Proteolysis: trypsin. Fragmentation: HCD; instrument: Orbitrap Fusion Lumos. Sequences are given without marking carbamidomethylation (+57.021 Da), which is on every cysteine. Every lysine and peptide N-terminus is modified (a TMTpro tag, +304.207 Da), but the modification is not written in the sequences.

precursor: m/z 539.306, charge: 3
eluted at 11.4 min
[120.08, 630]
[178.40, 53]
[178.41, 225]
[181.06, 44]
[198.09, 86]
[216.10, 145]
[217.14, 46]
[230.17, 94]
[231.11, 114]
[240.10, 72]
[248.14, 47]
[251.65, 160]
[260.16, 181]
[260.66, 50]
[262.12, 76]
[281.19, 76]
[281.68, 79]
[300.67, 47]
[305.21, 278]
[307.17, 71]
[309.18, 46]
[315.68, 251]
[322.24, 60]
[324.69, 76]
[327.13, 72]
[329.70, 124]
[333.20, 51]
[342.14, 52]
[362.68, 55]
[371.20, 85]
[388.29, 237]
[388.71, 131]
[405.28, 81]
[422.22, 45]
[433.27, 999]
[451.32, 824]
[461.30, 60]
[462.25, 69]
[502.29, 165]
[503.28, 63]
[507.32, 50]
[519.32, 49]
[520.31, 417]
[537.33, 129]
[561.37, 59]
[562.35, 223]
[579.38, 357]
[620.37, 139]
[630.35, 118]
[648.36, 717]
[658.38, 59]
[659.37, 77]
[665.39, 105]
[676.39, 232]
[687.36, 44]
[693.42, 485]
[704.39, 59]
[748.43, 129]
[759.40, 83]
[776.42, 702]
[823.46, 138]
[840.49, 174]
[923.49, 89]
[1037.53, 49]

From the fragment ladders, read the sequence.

The uncharged mass of the precursor at m/z 539.306 (3+) is 1614.896 Da.

y ladder, read from the C-terminal end, beginning with water plus a proton (19.018):
y1 451.32: +432.30 = K(+304.21)
y2 579.38: +128.06 = Q
y3 693.42: +114.04 = N
y4 840.49: +147.07 = F
What remains between the final y ion and the whole peptide (MH+)? 775.41 = an unresolved gap

b ions, from the N-terminus, starting at a proton (1.007):
b1 433.27: +432.26 = Q with the terminal +304.21
b2 520.31: +87.04 = S
b3 648.36: +128.05 = Q
b4 776.42: +128.06 = Q
b5 923.49: +147.07 = F
b6 1037.53: +114.04 = N
Beyond the last b ion, up to the whole peptide (MH+, less water): 560.36 = a gap, perhaps K(+304.21) + Q

The matched peptide is QSQQFNQK, calculated mass 1614.897 Da.

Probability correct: 99%
Explained peaks:
| m/z | ion |
|---|---|
| 120.08 | imm(F) |
| 198.09 | int. SQ-H2O |
| 216.10 | int. SQ |
| 262.12 | int. FN |
| 281.68 | y2-NH3^2 |
| 305.21 | tag ion |
| 405.28 | a1 |
| 433.27 | b1 |
| 451.32 | y1 |
| 502.29 | b2-H2O |
| 503.28 | b2-NH3 |
| 520.31 | b2 |
| 561.37 | y2-H2O |
| 562.35 | y2-NH3 |
| 579.38 | y2 |
| 620.37 | a3 |
| 630.35 | b3-H2O |
| 648.36 | b3 |
| 676.39 | y3-NH3 |
| 693.42 | y3 |
| 748.43 | a4 |
| 759.40 | b4-NH3 |
| 776.42 | b4 |
| 823.46 | y4-NH3 |
| 840.49 | y4 |
| 923.49 | b5 |
| 1037.53 | b6 |